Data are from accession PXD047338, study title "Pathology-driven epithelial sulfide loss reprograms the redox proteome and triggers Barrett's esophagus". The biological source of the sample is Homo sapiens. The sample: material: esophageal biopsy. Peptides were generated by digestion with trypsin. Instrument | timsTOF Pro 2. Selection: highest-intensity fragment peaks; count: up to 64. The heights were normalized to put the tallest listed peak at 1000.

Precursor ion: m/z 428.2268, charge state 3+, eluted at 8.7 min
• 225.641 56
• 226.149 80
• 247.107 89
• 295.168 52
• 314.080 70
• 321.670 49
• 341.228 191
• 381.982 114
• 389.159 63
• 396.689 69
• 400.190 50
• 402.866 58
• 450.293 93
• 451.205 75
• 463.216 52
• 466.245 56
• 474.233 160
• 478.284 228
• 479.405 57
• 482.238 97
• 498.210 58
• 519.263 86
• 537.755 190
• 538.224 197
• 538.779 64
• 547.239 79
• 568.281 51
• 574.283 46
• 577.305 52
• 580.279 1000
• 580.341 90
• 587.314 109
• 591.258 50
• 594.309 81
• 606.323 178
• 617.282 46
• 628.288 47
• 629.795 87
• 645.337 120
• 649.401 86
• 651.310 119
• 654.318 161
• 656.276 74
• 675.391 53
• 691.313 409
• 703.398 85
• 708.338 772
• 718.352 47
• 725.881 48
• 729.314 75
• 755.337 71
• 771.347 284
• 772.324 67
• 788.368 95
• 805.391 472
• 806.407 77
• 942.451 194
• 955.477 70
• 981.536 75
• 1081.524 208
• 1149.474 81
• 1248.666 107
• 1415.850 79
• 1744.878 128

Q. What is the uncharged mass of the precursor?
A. That works out to 1281.659 Da: (m/z − 1.00728) × 3.

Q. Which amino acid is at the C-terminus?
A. Arginine, symbol R.

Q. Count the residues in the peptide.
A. 10 residues.

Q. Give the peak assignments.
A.
* 580.28 = y4
* 708.34 = y5 +Q
* 805.39 = y6 +P
* 942.45 = y7 +H
* 606.32 = y9++ +IR
* 341.23 = b3 +AIR
* 478.28 = b4 +H
* 703.40 = b6 +PQ
* 400.19 = y3-NH3
* 691.31 = y5-NH3
* 788.37 = y6-NH3
* 463.22 = y7-NH3++
* 1081.52 = y8-NH3
* 482.24 = b8-NH3++
* 450.29 = a4

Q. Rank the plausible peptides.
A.
  AIRHPQYNQR 99%

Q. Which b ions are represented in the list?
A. b3, b4 and b6.

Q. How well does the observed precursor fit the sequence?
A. Theory gives m/z 428.2303; the error is then -8.2 ppm.